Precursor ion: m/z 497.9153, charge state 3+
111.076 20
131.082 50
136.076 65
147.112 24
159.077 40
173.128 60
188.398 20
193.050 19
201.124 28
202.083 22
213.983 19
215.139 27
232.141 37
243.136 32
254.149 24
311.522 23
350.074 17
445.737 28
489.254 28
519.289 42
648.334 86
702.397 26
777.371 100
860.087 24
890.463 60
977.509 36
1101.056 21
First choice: ASLENSLEETK[+58.0055]GR
Est. probability: 75%
Peaks accounted for: [(777.371, "y6"), (648.334, "y5"), (890.463, "y7"), (173.128, "internal-SL-CO"), (131.082, "a2"), (519.289, "y4"), (159.077, "b2"), (232.141, "y2"), (977.509, "y8"), (243.136, "internal-LE"), (201.124, "internal-SL"), (445.737, "y7²⁺"), (489.254, "y8²⁺"), (215.139, "internal-LE-CO"), (254.149, "b3-H2O"), (202.083, "internal-NS")]

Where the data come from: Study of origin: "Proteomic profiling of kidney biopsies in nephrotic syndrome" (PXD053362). Taxon: Homo sapiens. Sample details: material: laser-microdissected kidney biopsy tissue (FFPE); clinical group: idiopathic nephrotic syndrome. Protease: trypsin. The instrument in this experiment was Orbitrap Exploris 480; ions were fragmented by HCD.